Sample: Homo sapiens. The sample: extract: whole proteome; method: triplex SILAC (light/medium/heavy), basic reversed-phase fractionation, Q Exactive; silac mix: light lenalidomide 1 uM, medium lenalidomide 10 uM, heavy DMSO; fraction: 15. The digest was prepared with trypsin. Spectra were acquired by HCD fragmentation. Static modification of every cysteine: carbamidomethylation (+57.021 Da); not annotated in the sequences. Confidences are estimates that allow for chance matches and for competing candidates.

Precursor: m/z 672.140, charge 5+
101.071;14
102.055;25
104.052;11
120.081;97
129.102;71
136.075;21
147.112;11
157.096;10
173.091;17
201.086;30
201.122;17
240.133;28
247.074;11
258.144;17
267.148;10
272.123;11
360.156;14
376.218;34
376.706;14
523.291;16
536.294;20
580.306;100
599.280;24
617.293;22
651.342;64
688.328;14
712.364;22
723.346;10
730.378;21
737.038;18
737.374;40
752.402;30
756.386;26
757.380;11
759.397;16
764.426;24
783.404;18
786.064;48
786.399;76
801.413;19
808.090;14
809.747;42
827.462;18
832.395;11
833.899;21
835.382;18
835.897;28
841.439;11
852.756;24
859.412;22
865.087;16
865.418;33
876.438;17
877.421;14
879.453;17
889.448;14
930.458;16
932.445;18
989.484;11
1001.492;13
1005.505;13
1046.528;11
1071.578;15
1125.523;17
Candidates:
#1 EKDMLLAEAFSLKQQLEEKDMDIAGFTQK - 0.99
Modifications: none | Theoretical neutral mass: 3355.6680 Da | Share of listed intensity explained: 73% | From protein: Unconventional myosin-XVIIIa (MYO18A, Q92614) | Location: 1487-1515 | Precursor neutral mass: 3355.664 Da
Fragment ions: 101.071 immonium Q, 102.055 a1, 104.052 immonium M, 120.081 immonium F, 129.102 y1-H2O, 147.112 y1, 173.091 internal-AE-CO, 201.086 internal-AE, 201.122 internal-SL, 240.133 b2-H2O, 247.074 internal-DM, 258.144 b2, 272.123 internal-AEA, 360.156 internal-DML, 376.218 y3, 580.306 y5, 599.280 b5-H2O, 617.293 b5, 651.342 y6, 712.364 b6-H2O, 730.378 b6, 737.038 y19+++, 737.374 y19+++ iso1, 764.426 y7, 783.404 b7-H2O, 786.064 y20+++, 786.399 y20+++ iso1, 801.413 b7, 809.747 y21+++, 852.756 y22+++, 865.087 b22+++, 865.418 b22+++ iso1, 876.438 y23+++, 879.453 y8, 930.458 b8, 932.445 y16-NH3++, 1001.492 b9, 1125.523 y10